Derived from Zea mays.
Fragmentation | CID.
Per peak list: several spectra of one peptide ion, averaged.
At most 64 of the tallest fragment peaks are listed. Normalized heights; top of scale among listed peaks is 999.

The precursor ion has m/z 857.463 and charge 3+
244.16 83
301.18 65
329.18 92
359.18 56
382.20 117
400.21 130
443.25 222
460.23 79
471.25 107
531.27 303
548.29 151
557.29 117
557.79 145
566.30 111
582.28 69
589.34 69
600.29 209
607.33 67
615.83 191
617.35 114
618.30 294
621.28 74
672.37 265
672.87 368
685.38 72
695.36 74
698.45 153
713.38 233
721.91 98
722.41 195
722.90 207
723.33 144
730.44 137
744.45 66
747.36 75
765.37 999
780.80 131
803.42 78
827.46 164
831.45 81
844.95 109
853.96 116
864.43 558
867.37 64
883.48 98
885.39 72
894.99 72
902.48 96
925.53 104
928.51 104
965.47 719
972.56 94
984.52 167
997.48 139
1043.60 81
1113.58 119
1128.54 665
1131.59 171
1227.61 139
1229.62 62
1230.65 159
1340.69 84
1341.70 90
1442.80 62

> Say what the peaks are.
244.16,y2
301.18,a4
329.18,b4
359.18,y3
382.20,b5-H2O
400.21,b5
443.25,a6
460.23,y4
471.25,b6
531.27,y5
582.28,b7-H2O
600.29,b7
618.30,y6
685.38,a8
695.36,b8-H2O
713.38,b8
747.36,y7-H2O
765.37,y7
864.43,y8
883.48,b10
965.47,y9
984.52,b11
1113.58,b12-H2O
1128.54,y10
1131.59,b12
1227.61,y11
1230.65,b13
1340.69,y12
1341.70,y12 iso1
1442.80,b15

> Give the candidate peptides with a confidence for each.
GTGLAAEIIGTFVLVYTVFSATDPK
Reliability: 98%